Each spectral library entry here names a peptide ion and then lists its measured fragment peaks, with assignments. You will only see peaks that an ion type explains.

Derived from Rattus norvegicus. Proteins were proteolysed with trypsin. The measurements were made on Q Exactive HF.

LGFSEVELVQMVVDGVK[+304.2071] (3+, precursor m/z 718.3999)
120.081	36	imm(F)
203.121	6	internal MV-CO
215.103	4	internal VD
228.135	8	internal VQ
231.116	4	internal MV
272.125	5	internal VDG
305.214	4	intact tag
451.320	100	y(1)
550.389	13	y(2)
607.410	44	y(3)
704.426	5	y(4)-H2O
722.436	44	y(4)
762.367	14	b(7)
803.493	5	y(5)-H2O
821.505	27	y(5)
875.451	27	b(8)
956.512	4	b(9)-H2O
974.521	21	b(9)
1084.569	4	b(10)-H2O
1102.585	19	b(10)
1233.621	4	b(11)
Reliability: secure

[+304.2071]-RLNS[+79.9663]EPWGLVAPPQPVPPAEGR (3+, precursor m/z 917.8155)
226.118	12	internal PQ
232.140	6	y(2)
323.172	11	internal PPQ
519.292	6	internal PPQPV
609.298	8	y(6)-NH3
626.325	39	y(6)
757.463	10	b(4)-H3PO4
822.446	53	y(8)
886.505	23	b(5)-H3PO4
950.502	6	y(9)
1047.557	38	y(10)
1144.610	100	y(11)
1215.648	16	y(12)
1226.659	21	b(8)-H3PO4
1324.636	15	b(8)
1339.744	30	b(9)-H3PO4
1409.724	18	a(9)
1437.719	24	b(9)
1438.814	19	b(10)-H3PO4
1509.852	25	b(11)-H3PO4
1536.790	15	b(10)
1607.826	13	b(11)
Reliability: secure

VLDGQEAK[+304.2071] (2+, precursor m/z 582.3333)
145.061	4	internal DG-CO
173.055	11	internal DG
185.165	72	a(2)
186.087	14	internal GQ
201.123	5	internal LD-CO
213.160	25	b(2)
229.118	10	internal LD
258.109	4	internal QE
286.140	6	internal LDG
301.114	20	internal DGQ
305.214	13	intact tag
328.186	8	b(3)
381.227	9	y(4)-H2O^2+
430.157	6	internal DGQE
451.320	88	y(1)
504.347	8	y(2)-H2O
522.356	100	y(2)
633.389	18	y(3)-H2O
651.399	68	y(3)
762.432	10	y(4)-NH3
779.459	9	y(4)
819.452	5	y(5)-NH3
836.478	24	y(5)
934.478	5	y(6)-NH3
951.506	30	y(6)
Reliability: secure